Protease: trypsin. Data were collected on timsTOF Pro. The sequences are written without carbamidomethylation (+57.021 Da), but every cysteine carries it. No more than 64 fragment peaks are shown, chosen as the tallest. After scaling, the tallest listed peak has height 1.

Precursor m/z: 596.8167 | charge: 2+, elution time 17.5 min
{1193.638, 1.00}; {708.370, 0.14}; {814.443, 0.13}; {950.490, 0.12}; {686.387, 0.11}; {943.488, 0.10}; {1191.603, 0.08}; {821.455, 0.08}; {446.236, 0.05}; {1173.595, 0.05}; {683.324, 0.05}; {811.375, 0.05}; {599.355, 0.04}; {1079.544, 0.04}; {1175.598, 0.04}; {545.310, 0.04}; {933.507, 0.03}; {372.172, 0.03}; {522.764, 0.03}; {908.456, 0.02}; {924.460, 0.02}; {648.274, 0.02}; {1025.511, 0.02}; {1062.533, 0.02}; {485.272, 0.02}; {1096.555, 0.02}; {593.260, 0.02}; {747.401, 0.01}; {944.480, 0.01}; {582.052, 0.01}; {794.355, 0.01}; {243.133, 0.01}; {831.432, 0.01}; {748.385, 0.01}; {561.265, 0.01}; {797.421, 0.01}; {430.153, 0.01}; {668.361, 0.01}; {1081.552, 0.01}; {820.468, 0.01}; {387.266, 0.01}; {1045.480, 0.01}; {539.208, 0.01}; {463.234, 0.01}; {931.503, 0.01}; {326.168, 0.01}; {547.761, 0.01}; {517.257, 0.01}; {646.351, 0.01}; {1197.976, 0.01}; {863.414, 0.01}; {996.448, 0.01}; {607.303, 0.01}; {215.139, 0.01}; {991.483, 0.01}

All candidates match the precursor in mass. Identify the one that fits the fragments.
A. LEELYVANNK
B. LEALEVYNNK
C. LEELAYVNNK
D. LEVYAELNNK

Answer: A, LEELYVANNK. Matched ions (b and y): 9 for A, 3 for B, 6 for C and 3 for D.

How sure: firm, 99%
Assigned peaks: 446.236 y4, 545.310 y5, 708.370 y6, 821.455 y7, 950.490 y8, 1079.544 y9, 243.133 b2, 372.172 b3, 747.401 b6, 215.139 a2